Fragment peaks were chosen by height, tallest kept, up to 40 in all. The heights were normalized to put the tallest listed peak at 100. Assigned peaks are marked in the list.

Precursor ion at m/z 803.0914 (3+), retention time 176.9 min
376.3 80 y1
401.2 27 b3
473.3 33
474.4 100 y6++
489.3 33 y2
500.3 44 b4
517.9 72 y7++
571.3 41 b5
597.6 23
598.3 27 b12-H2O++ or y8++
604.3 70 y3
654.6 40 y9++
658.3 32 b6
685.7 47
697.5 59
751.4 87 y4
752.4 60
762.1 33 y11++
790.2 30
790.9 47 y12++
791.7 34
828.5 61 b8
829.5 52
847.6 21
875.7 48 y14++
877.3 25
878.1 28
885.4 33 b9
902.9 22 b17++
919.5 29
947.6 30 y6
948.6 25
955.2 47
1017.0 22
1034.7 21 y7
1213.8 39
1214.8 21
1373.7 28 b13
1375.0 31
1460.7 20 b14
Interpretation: [Acetyl]-MQVVASGLGSQIC[Carbamidomethyl]SPVFDLK[TMT6plex]
Assignment confidence: 99%
Mods: acetylation on the N-terminus, carbamidomethylation on C13 and a TMT 6/10/11-plex tag on K20; Molecular formula: C103[13C]4H176N25[15N]O32S2; Calculated monoisotopic mass: 2406.2490 Da; Bond coverage: 13 of 19; Protein: Lactonase drp35 (PAPYR_3758, A0ABQ8UNK1); Species: Paratrimastix pyriformis

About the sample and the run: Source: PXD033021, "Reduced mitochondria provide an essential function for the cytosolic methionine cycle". This one is from Paratrimastix pyriformis. Experimental condition: material: cells; tmt channels: differential centrifugation subcellular fractions (LOPIT). The digest was prepared with trypsin. Acquired on Orbitrap Fusion with CID. The fragment scans are low resolution (about ±0.5 m/z).